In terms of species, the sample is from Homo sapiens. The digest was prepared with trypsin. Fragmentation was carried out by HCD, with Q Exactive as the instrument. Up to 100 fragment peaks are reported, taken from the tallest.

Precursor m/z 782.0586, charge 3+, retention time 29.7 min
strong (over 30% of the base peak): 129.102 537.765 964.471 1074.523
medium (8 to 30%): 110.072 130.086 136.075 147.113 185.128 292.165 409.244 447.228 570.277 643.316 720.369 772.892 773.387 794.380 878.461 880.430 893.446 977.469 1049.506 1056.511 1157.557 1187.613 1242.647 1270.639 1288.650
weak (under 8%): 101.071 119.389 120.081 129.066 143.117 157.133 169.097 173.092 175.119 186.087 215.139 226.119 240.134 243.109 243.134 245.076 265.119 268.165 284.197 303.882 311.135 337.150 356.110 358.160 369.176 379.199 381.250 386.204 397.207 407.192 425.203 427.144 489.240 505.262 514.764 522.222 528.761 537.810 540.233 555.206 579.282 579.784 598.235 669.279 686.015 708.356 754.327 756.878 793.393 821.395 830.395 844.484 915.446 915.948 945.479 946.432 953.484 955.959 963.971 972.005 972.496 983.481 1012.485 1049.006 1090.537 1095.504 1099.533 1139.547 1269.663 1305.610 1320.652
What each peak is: immonium Q = 101.07, y1-H2O = 129.10, y1-NH3 = 130.09, immonium Y = 136.08, y1 = 147.11, b2 = 186.09, int TL = 215.14, int QP = 226.12, int YT = 265.12, y3 = 379.20, int TLPP = 409.24, b8 2+ = 447.23, y8 2+ = 489.24, b9 2+ = 528.76, y9 2+ = 537.77, b10-H2O 2+ = 570.28, b10 2+ = 579.28, b10 2+ iso1 = 579.78, y18 3+ = 720.37, y6 = 793.39, b7 = 794.38, y7 = 880.43, b8 = 893.45, y8 = 977.47, b17 2+ = 983.48, b18 2+ = 1049.01, b9 = 1056.51, y9 = 1074.52, b19-H2O 2+ = 1090.54, b19 2+ = 1099.53, b10-H2O = 1139.55, b10 = 1157.56, y10 = 1187.61, a11 = 1242.65, b11 = 1270.64, y11 = 1288.65
Suggested sequence: GQPREPQ(deam)VYTLPPSREEMTK (leaning); else GQ(deam)PREPQVYTLPPSREEMTK (doubtful)
Precursor neutral mass: 2343.154 Da